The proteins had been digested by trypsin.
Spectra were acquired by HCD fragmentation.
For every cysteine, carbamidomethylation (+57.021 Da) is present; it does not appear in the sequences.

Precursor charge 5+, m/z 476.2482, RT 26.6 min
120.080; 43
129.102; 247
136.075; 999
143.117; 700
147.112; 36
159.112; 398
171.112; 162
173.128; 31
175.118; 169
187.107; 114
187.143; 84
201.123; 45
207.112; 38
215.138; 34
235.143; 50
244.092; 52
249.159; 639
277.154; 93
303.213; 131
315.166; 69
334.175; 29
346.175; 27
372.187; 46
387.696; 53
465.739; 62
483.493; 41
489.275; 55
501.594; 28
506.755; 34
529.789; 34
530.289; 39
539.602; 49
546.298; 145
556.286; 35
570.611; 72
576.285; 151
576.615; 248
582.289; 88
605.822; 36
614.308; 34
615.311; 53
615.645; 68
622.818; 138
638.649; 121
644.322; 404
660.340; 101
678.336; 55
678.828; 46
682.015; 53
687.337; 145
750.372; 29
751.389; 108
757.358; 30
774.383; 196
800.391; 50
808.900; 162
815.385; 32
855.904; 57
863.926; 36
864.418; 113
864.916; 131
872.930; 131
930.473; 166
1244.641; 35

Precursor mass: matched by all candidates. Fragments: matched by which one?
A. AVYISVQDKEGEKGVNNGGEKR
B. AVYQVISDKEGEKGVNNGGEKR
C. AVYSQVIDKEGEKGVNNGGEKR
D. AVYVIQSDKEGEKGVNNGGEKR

A, which is AVYISVQDKEGEKGVNNGGEKR. For the b and y ions, the match counts are 23 for A, 19 for B, 19 for C and 19 for D.

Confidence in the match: 0.99
Peaks accounted for: 136.08 -> imm. Y; 143.12 -> a2; 159.11 -> int SV-28; 171.11 -> b2; 173.13 -> int IS-28; 175.12 -> y1; 187.11 -> int SV; 201.12 -> int IS; 244.09 -> int QD; 249.16 -> int YI-28; 277.15 -> int YI; 303.21 -> y2; 315.17 -> int SVQ; 334.18 -> b3; 372.19 -> int QDK; 387.70 -> y7(2+); 465.74 -> y9(2+); 489.28 -> y4; 529.79 -> y10(2+); 530.29 -> y10(2+) iso1; 539.60 -> y15(3+); 546.30 -> y5; 582.29 -> y16(3+); 614.31 -> y12-17(2+); 615.31 -> y17(3+); 615.65 -> y17(3+) iso1; 622.82 -> y12(2+); 644.32 -> y18(3+); 660.34 -> y6; 678.34 -> y13-18(2+); 678.83 -> y13-17(2+); 682.02 -> y19(3+); 687.34 -> y13(2+); 751.39 -> y14(2+); 757.36 -> y7-17; 774.38 -> y7; 800.39 -> y15-17(2+); 808.90 -> y15(2+); 863.93 -> y16-18(2+); 864.42 -> y16-17(2+); 864.92 -> y16-17(2+) iso1; 872.93 -> y16(2+); 930.47 -> y9; 1244.64 -> y12